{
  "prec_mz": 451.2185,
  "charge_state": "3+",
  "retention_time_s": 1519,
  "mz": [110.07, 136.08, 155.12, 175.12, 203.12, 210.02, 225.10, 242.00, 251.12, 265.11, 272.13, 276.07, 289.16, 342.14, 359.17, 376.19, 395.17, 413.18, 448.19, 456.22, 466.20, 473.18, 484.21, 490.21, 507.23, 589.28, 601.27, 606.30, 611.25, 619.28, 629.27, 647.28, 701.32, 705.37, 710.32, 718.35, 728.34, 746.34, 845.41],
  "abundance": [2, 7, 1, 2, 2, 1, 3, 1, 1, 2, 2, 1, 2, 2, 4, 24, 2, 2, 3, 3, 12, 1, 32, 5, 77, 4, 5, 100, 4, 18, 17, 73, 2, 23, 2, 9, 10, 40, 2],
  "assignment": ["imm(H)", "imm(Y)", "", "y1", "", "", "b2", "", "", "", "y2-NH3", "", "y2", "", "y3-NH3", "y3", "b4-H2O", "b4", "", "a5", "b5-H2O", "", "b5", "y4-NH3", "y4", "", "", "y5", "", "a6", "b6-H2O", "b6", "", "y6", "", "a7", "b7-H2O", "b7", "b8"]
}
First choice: HSSTAYVVMSNR
Confidence: 99%
Calculated monoisotopic mass: 1350.6350 Da; Matched intensity: 94%; Bond coverage: 9 of 11; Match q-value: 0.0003

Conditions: The protease here was trypsin. Data acquired on Q Exactive.